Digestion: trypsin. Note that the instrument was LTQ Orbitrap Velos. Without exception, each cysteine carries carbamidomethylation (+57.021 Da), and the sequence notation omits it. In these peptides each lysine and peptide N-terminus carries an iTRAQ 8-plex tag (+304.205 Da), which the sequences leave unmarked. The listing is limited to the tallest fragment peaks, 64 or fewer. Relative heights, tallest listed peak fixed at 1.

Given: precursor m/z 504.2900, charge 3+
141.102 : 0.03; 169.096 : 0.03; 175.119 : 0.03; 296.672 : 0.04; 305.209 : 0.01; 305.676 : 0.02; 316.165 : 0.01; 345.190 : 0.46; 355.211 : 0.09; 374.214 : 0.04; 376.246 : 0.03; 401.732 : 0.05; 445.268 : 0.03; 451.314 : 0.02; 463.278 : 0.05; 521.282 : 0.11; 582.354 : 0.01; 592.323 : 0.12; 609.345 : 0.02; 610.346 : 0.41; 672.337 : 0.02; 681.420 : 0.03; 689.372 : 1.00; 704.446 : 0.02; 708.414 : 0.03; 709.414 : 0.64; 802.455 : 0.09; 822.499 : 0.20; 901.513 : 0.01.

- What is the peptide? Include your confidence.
  ASFVLPAFAQR
Estimated confidence: 99%
Could also be: none

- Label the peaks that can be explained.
  175.119 y1, 374.214 y3, 521.282 y4, 592.323 y5, 689.372 y6, 345.190 y6^2, 802.455 y7, 401.732 y7^2, 901.513 y8, 376.246 b1, 463.278 b2, 610.346 b3, 709.414 b4, 822.499 b5, 672.337 y6-NH3, 445.268 b2-H2O, 582.354 a3, 681.420 a4, 141.102 int(PA-CO), 169.096 int(PA), 316.165 int(PAF)

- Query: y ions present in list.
  y1, y3, y4, y5, y6, y7 and y8.

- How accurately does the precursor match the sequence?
  The error is -8.5 ppm, given a calculated m/z of 504.2943.